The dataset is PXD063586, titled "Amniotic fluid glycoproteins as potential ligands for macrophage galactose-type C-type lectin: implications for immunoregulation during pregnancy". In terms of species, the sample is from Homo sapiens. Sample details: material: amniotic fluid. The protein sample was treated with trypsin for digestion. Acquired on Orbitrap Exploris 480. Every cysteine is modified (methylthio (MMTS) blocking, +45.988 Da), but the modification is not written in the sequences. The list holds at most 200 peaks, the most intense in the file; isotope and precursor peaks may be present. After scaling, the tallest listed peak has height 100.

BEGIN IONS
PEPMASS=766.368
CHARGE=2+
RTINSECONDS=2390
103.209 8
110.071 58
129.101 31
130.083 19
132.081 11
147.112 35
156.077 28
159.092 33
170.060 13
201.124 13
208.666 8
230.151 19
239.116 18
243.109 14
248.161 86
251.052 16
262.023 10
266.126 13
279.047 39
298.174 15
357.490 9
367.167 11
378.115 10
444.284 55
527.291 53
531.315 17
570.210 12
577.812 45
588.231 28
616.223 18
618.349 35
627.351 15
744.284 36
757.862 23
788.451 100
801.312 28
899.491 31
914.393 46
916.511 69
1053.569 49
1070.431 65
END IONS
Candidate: CEVTHQGLSSPVTK
Assignment confidence: 99%
Could also be: none
Bonds covered: 11 of 13; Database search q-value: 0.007; Measured neutral mass: 1530.721 Da; Residues whose order the peaks leave open: C1-E2, P11-V12
Ions assigned: y(8) at 788.45, y(2) at 248.16, y(9) at 916.51, b(10)-H2O at 1070.43, imm(H) at 110.07, y(4) at 444.28, y(10)^2+ at 527.29, y(10) at 1053.57, b(8) at 914.39, y(11)^2+ at 577.81, b(2) at 279.05, b(6) at 744.28, y(1) at 147.11, y(6) at 618.35, y(1)-H2O at 129.10, y(9)-NH3 at 899.49, b(7) at 801.31, a(5) at 588.23, p-NH3^2+ at 757.86, y(2)-H2O at 230.15, b(5) at 616.22, internal TH at 239.12, y(5) at 531.32, a(2) at 251.05, internal PVT at 298.17, y(12)^2+ at 627.35, internal HQ at 266.13, internal VT at 201.12, b(3) at 378.12